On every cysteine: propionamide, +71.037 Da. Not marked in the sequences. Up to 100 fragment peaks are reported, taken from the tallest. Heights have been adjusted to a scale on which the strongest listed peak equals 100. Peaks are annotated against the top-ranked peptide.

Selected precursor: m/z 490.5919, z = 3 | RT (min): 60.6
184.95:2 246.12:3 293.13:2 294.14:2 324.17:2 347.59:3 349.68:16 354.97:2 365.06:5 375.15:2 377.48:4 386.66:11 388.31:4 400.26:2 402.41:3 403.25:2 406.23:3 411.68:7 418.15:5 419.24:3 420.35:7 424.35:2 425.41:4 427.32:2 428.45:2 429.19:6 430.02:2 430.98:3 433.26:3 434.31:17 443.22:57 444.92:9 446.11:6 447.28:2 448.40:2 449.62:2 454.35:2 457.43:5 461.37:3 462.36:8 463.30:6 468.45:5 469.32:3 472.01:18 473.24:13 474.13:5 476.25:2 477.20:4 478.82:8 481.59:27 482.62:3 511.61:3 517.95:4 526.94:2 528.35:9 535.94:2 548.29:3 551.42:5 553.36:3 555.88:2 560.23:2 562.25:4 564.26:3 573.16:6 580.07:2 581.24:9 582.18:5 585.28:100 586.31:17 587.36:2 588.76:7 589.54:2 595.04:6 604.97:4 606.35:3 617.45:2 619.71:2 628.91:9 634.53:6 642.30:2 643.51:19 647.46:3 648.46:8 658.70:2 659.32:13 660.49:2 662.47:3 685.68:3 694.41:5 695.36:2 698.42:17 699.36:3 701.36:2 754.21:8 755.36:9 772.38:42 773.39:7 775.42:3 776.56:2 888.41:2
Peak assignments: 528.35 y(4), 585.28 y(5) +G, 698.42 y(6) +L, 349.68 y(6)++, 643.51 y(12)++, 400.26 b(4), 659.32 b(7) +SGD, 772.38 b(8) +L, 386.66 b(8)++, 443.22 b(9)++ +L, 472.01 b(10)++ +G, 755.36 b(8)-NH3, 434.31 b(9)-H2O++, 660.49 b(7) isotope, 699.36 y(6) isotope, 773.39 b(8) isotope
Top candidate: ALNTSGDLLGYAFK
Chance of being right: 99%
PTMs: none
Chemical formula: C67H104N16O21
Calculated mass: 1468.7562 Da
Intensity explained: 49%
Cleavages seen: 6 of 13
Precursor neutral mass: 1468.754 Da
Order taken from the database: A1-L2, N3-T4, S5-D7, Y11-K14

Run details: The sample: run type: fraction series; organism: Methanosaeta and Candidatus Velamenicoccus archaeovorus (enrichment culture); material: cells; medium: methanogenic medium with limonene as carbon source; fraction: gel slice 10. The proteins were cleaved with trypsin. The spectra come from LTQ Orbitrap Velos, and fragmentation was by CID. The fragment scans are low resolution (about ±0.5 m/z).